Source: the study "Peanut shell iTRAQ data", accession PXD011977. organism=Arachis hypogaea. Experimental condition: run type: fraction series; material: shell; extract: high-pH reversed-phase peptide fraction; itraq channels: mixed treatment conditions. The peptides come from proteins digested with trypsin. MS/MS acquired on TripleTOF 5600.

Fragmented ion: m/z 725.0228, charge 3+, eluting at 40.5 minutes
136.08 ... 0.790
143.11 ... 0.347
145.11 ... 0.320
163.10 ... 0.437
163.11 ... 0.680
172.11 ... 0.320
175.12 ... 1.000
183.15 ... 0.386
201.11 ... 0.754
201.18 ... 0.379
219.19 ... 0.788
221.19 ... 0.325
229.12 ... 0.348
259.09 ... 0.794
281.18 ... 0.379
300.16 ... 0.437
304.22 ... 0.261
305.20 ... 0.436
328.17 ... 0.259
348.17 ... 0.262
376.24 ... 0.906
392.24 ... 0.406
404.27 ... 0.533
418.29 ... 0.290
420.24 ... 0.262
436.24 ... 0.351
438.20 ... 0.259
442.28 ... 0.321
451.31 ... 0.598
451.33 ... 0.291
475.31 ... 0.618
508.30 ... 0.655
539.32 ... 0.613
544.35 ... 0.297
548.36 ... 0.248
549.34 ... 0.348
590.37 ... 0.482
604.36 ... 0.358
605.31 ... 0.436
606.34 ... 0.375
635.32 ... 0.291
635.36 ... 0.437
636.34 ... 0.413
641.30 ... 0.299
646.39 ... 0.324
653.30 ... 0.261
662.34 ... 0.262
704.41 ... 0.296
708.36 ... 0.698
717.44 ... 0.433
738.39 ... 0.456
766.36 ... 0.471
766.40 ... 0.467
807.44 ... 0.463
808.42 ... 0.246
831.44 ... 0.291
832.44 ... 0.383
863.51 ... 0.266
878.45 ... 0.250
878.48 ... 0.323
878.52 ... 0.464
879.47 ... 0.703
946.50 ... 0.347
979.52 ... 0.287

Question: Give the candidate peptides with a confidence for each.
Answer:
* [iTRAQ8plex]-AVC[Carbamidomethyl]MISNNTAVAEVFSR (prob. 0.99)

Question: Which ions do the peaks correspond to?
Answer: y1+ at 175.12, y4+ at 508.30, y6+ at 708.36, y7+ at 807.44, y8+ at 878.48, y9+ at 979.52, b1+ at 376.24, b2+ at 475.31, b3+ at 635.36, b4+ at 766.40, b5+ at 879.47, a4+ at 738.39, internal-VAE at 300.16

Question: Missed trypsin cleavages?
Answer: No missed cleavages.

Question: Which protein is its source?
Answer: Tubulin alpha chain (Ahy_A06g029215, A0A445CSS4), residues 370 to 386; it is shared, with other genes numbering 4.

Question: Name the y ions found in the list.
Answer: y1, y4, y6, y7, y8 and y9.

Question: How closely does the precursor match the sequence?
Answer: Calculated m/z: 725.0397; error: -23.4 ppm.